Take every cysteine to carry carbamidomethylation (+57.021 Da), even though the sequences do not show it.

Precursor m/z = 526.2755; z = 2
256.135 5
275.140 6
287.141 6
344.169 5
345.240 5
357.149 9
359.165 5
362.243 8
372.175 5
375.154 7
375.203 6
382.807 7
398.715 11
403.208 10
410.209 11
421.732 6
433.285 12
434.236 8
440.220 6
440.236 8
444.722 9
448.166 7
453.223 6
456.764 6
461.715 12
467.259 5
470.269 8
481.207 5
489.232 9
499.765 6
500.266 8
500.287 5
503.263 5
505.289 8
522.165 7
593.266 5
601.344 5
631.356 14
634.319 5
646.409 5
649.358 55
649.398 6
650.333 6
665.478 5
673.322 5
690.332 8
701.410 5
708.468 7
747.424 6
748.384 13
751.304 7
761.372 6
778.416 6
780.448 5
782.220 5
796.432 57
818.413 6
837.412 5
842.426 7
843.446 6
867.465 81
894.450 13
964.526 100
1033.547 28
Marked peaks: 362.243 = y3 +SKK; 433.285 = y4 +A; 649.358 = y6 +SE; 796.432 = y7 +F; 398.715 = y7++; 867.465 = y8 +A; 434.236 = y8++; 964.526 = y9 +P; 256.135 = b3 +SPA; 403.208 = b4 +F; 453.223 = b9++; 631.356 = y6-H2O; 778.416 = y7-H2O; 444.722 = b9-NH3++; 375.203 = a4; 375.154 = internal SEAS
Putative peptide: SPAFSEASKK - confident
Mods: none; Chemical formula: C46H74N12O16; Calculated monoisotopic mass: 1050.5346 Da; Precursor error: +1.8 ppm; Backbone bonds with an ion: 7 of 9; Cleavage: one end was not made by the enzyme; Order not shown by the fragments: S5-E6, S8-K9

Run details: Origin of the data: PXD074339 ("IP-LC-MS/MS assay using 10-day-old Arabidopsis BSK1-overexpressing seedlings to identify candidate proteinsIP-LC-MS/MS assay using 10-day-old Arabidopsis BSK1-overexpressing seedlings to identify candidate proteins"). Material from Arabidopsis thaliana was analysed. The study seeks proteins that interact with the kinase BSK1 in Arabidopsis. Sample details: material: seedlings; time: 10 days; extract: anti-GFP immunoprecipitation. The protein sample was treated with trypsin for digestion. Acquired on timsTOF Pro with CID.